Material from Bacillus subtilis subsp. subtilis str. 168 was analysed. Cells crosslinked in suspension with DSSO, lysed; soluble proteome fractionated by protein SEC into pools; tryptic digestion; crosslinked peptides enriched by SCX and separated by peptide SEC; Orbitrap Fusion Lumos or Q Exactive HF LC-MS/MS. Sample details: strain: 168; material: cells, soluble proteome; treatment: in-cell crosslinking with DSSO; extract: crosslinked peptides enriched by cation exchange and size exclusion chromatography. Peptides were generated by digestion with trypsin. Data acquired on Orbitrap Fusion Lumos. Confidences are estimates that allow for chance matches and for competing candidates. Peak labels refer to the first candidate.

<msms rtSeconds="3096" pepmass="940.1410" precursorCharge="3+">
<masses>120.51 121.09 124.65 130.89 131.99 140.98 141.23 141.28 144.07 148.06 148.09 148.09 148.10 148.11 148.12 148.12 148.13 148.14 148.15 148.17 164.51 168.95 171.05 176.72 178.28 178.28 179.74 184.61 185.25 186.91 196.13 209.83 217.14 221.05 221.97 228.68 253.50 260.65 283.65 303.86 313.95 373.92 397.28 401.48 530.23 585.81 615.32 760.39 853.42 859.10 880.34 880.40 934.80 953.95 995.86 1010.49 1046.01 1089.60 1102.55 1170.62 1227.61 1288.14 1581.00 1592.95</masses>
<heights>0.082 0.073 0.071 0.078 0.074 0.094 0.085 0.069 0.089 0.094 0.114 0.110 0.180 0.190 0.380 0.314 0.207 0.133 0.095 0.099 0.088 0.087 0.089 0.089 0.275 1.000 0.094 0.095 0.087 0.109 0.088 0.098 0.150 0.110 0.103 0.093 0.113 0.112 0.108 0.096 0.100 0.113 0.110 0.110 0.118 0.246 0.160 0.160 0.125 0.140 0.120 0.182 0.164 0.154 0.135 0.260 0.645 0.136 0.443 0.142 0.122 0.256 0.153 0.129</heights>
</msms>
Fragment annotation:
y10^2 585.81
y13^2 +HPD 760.39
y16^2 +EEE 953.95
y17^2 +I 1010.49
y18^2 +A 1046.01
y19^2 +I 1102.55
b5 615.32
a2 217.14
Possible sequences:
  LMQELIAIEEEHPDLRTPDSPTQR (confidence 90%)
Modified residues: none
Chemical formula: C120H196N34O42S
Calculated mass: 2817.3967 Da
Error: +1.6 ppm
Share of listed intensity explained: 22%
Protein: DNA ligase (ligA, O31498)
Organism: Bacillus subtilis
Neutral mass: 2817.401 Da